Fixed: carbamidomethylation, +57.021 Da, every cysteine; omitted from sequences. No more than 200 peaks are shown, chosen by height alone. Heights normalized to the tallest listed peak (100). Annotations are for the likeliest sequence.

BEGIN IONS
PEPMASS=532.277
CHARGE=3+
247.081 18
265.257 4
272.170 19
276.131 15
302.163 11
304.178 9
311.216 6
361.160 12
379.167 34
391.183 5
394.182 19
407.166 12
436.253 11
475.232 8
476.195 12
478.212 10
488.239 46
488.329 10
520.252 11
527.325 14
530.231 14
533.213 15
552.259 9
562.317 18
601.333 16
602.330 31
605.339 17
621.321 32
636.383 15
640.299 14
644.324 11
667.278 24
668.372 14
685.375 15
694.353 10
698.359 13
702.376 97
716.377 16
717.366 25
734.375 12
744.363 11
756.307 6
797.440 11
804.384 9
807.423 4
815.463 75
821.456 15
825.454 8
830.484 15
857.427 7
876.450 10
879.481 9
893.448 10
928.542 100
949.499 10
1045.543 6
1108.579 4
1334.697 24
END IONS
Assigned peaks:
- y2+ +PR, 272.170
- y4+ +SE, 488.239
- y5+ +L, 601.333
- y6+ +T, 702.376
- y7+ +I, 815.463
- y8+ +L, 928.542
- y12+, 1334.697
- b5+, 530.231
- b6+ +H, 667.278
- b8+ +LI, 893.448
- y7-H2O+, 797.440
- PDGH internal, 407.166
- PDGHL internal, 520.252
ID: [Delta:H(2)C(2)]-YAPDGHLITLSEPR
Match probability: 0.50
Precursor neutral mass: 1593.809 Da

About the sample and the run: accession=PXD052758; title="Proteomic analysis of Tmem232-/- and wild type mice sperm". Source species: Mus musculus. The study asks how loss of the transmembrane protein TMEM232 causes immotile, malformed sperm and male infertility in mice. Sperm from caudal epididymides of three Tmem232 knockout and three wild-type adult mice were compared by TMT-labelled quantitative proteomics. Experimental condition: material: sperm from caudal epididymis; time: 8 weeks old; multiplexed genotypes: Tmem232 knockout and wild type. Digested with trypsin. Data acquired on timsTOF Pro. Fragment peaks have been charge-reduced to 1+ wherever their charge could be determined.